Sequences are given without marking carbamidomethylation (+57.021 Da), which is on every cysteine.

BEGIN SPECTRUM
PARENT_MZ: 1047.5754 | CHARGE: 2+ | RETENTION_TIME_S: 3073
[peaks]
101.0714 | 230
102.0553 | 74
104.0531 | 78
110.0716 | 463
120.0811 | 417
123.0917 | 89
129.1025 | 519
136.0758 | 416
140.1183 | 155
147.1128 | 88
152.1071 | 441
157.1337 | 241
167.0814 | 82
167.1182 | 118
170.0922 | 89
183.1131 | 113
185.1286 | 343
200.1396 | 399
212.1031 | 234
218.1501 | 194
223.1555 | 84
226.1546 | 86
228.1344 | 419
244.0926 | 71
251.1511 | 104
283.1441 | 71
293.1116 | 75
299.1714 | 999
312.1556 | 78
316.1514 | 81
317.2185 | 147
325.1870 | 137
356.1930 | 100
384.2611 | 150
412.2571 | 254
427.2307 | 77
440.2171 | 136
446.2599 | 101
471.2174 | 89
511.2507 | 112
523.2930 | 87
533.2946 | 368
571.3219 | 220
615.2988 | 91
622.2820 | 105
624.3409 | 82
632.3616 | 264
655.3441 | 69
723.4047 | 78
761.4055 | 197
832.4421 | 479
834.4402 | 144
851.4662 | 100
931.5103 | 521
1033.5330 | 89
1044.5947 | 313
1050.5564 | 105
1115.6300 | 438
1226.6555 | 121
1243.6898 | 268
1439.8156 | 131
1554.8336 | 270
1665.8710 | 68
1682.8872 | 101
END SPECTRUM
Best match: ALNLQDK[Crotonyl]QAIVAEVSEVAK
Chance of being right: 0.99
Other candidates: none found
PTMs: crotonylation on K7 | Explained intensity: 72% | Bonds covered: 17 of 18 | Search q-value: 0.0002 | Taxon: Escherichia coli | Order taken from the database: A1-L2
Peak labels: b3 at 299.1714, y9 at 931.5103, y1-H2O at 129.1025, y8 at 832.4421, y11 at 1115.6300, int(LN) at 228.1344, y2-H2O at 200.1396, y5 at 533.2946, b2 at 185.1286, y10 at 1044.5947, y14 at 1554.8336, y12 at 1243.6898, y6 at 632.3616, b4 at 412.2571, a2 at 157.1337, imm Q at 101.0714, y7 at 761.4055, y2 at 218.1501, a4 at 384.2611, y3 at 317.2185, b7-NH3 at 834.4402, int(K[Crotonyl]Q) at 325.1870, int(QDK[Crotonyl]) at 440.2171, y13 at 1439.8156, y12-NH3 at 1226.6555, b2-H2O at 167.1182, int(DK[Crotonyl]QA) at 511.2507, b9 at 1050.5564, y15 at 1682.8872, y4 at 446.2599, int(NLQ) at 356.1930, b7 at 851.4662, int(NLQD) at 471.2174, b9-NH3 at 1033.5330, y1 at 147.1128, b5-NH3 at 523.2930, int(EVS) at 316.1514, int(DK[Crotonyl]) at 312.1556, imm E at 102.0553, int(QD) at 244.0926, b6 at 655.3441, y15-NH3 at 1665.8710

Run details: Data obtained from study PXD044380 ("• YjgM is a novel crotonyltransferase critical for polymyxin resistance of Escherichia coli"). The sample was taken from Escherichia coli. Conditions of this sample: material: whole-cell protein; genotype: wild type; extract: crotonyl-lysine peptide enrichment. Proteins were cut into peptides with trypsin. Acquisition details: instrument Q Exactive, fragmentation HCD.